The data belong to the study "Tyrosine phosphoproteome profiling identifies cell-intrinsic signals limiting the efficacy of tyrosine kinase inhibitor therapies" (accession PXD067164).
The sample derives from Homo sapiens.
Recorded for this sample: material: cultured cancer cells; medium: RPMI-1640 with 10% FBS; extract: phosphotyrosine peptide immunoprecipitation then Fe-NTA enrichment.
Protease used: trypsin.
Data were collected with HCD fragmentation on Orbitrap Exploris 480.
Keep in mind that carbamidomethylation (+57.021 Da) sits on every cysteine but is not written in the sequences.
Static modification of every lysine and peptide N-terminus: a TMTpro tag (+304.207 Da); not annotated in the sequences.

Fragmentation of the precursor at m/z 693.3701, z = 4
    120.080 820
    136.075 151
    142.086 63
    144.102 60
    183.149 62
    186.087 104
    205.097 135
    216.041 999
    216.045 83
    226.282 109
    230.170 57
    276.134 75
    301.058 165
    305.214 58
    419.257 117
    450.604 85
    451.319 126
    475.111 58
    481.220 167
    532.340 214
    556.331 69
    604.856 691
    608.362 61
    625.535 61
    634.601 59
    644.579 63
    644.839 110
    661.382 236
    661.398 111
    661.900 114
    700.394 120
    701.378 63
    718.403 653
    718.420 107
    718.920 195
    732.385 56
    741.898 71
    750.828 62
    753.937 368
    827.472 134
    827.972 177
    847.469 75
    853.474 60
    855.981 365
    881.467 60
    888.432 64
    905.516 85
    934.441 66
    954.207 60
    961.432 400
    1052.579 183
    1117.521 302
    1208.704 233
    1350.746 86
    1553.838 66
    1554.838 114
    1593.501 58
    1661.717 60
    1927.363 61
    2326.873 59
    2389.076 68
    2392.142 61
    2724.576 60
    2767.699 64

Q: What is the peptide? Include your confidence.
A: NLEGY[+79.9663]VGFANLPNQVYRK (prob. 99%)

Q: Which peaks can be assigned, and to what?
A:
| m/z | ion |
|---|---|
| 451.319 | y1 |
| 556.331 | y6 2+ |
| 1208.704 | y7 |
| 604.856 | y7 2+ |
| 661.398 | y8 2+ |
| 718.420 | y9 2+ |
| 753.937 | y10 2+ |
| 827.472 | y11 2+ |
| 855.981 | y12 2+ |
| 905.516 | y13 2+ |
| 419.257 | b1 |
| 532.340 | b2 |
| 661.382 | b3 |
| 718.403 | b4 |
| 961.432 | b5 |
| 1117.521 | b7 |
| 847.469 | y12-NH3 2+ |
| 700.394 | b4-H2O |
| 701.378 | b4-NH3 |
| 186.087 | int. AN |
| 205.097 | int. GF |
| 276.134 | int. GFA |
| 301.058 | int. GY[+79.9663] |
| 120.080 | Imm-F |
| 136.075 | Imm-Y |
| 216.041 | Imm-Y(ph) |
| 305.214 | whole tag |
| 661.900 | y8 2+ isotope |
| 827.972 | y11 2+ isotope |

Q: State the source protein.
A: Septin-7 (SEPTIN7, Q16181), residues 26 to 43.